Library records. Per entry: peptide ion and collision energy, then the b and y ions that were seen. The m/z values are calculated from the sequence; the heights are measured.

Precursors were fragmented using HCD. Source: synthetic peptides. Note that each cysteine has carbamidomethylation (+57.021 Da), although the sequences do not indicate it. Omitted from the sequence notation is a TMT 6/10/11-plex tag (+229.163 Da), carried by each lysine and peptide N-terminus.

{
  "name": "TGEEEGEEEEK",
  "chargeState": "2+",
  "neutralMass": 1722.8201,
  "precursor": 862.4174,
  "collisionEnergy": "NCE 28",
  "mz": [331.218, 376.276, 388.239, 505.318, 517.282, 634.361, 646.325, 763.404, 775.367, 892.446, 949.468, 961.431, 1078.510, 1090.474, 1207.553, 1219.516, 1348.559, 1393.617],
  "intensity": [63.0, 100.0, 17.0, 52.0, 61.0, 47.0, 69.0, 55.0, 83.0, 21.0, 92.0, 64.0, 45.0, 42.0, 36.0, 42.0, 51.0, 42.0],
  "ann": ["b1", "y1", "b2", "y2", "b3", "y3", "b4", "y4", "b5", "y5", "y6", "b7", "y7", "b8", "y8", "b9", "b10", "y10"]
}

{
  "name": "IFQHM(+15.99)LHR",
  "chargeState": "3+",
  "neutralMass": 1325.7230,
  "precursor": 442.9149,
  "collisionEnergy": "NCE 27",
  "mz": [175.119, 286.652, 312.178, 343.254, 355.182, 378.224, 425.262, 451.741, 490.323, 492.745, 572.297, 576.813, 618.381, 709.356, 755.440],
  "intensity": [63.0, 11.0, 19.0, 13.0, 34.0, 80.0, 69.0, 40.0, 26.0, 4.0, 47.0, 14.0, 100.0, 13.0, 8.0],
  "ann": ["y1", "y4++", "y2", "b1", "y5++", "b4++", "y3", "b5++", "b2", "y7++", "y4", "b7++", "b3", "y5", "b4"]
}

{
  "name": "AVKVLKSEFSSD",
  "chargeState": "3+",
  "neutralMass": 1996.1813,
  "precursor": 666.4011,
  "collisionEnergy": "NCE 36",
  "mz": [134.045, 221.077, 301.207, 308.109, 379.270, 400.276, 428.805, 485.347, 663.976, 671.252, 707.492, 772.013, 799.464, 845.547, 848.998, 856.602, 889.063, 1028.510, 1141.594, 1240.662],
  "intensity": [13.8, 51.7, 100.0, 17.2, 96.5, 65.5, 100.0, 65.5, 44.8, 17.2, 27.6, 68.9, 68.9, 27.6, 75.8, 20.7, 20.7, 51.7, 55.2, 27.6],
  "ann": ["y1", "y2", "b1", "y3", "b3++", "b2", "b4++", "b5++", "b6++", "y6", "b7++", "b8++", "y10++", "b9++", "y11++", "b4", "b10++", "y7", "y8", "y9"]
}

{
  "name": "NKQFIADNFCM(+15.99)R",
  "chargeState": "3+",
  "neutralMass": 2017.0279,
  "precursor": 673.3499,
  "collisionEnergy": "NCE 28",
  "mz": [175.119, 322.154, 344.213, 351.239, 415.268, 482.185, 488.803, 545.345, 580.863, 638.377, 695.398, 743.296, 768.932, 837.918, 848.948, 858.323, 922.465, 929.360, 1042.444],
  "intensity": [13.0, 1.0, 4.0, 12.0, 25.0, 1.0, 53.0, 45.0, 22.0, 100.0, 27.0, 16.0, 15.0, 2.0, 8.0, 3.0, 3.0, 9.0, 3.0],
  "ann": ["y1", "y2", "b1", "b2++", "b3++", "y3", "b4++", "b5++", "b6++", "b7++", "b8++", "y5", "b9++", "y11++", "b10++", "y6", "b11++", "y7", "y8"]
}

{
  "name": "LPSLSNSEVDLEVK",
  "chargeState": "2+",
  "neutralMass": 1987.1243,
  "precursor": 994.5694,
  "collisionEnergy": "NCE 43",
  "mz": [343.254, 376.276, 440.307, 475.344, 527.339, 604.387, 640.423, 717.471, 727.455, 832.498, 841.498, 928.530, 931.566, 1057.573, 1060.609, 1147.641, 1156.641, 1271.668, 1348.716],
  "intensity": [100.0, 69.0, 8.0, 40.0, 19.0, 18.0, 9.0, 32.0, 6.0, 11.0, 4.0, 3.0, 7.0, 5.0, 3.0, 3.0, 1.0, 6.0, 2.0],
  "ann": ["b1", "y1", "b2", "y2", "b3", "y3", "b4", "y4", "b5", "y5", "b6", "b7", "y6", "b8", "y7", "y8", "b9", "b10", "y10"]
}

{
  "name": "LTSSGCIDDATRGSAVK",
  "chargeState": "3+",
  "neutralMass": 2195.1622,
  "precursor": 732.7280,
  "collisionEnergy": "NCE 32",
  "mz": [343.254, 376.276, 444.302, 475.344, 509.814, 531.334, 546.381, 567.327, 618.366, 633.413, 681.383, 690.435, 753.875, 789.909, 833.425, 876.941, 910.954, 927.465, 948.502, 1063.529, 1178.556],
  "intensity": [23.0, 29.0, 13.0, 8.0, 100.0, 7.0, 6.0, 91.0, 7.0, 9.0, 5.0, 20.0, 14.0, 10.0, 12.0, 14.0, 12.0, 36.0, 4.0, 25.0, 23.0],
  "ann": ["b1", "y1", "b2", "y2", "y8++", "b3", "y3", "y9++", "b4", "y4", "y11++", "y5", "b12++", "y13++", "y14++", "y15++", "b16++", "y16++", "b7", "b8", "b9"]
}

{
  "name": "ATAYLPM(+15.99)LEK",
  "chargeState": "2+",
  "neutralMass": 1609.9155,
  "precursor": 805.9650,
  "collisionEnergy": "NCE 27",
  "mz": [301.207, 376.276, 402.255, 431.749, 473.292, 505.318, 618.402, 636.355, 749.440, 862.491, 975.575, 993.528, 1106.612, 1138.638, 1209.675, 1235.654, 1310.723],
  "intensity": [24.0, 30.0, 18.0, 5.0, 25.0, 9.0, 6.0, 39.0, 100.0, 65.0, 12.0, 2.0, 3.0, 7.0, 4.0, 7.0, 6.0],
  "ann": ["b1", "y1", "b2", "y5++", "b3", "y2", "y3", "b4", "b5", "y5", "y6", "b7", "b8", "y7", "y8", "b9", "y9"]
}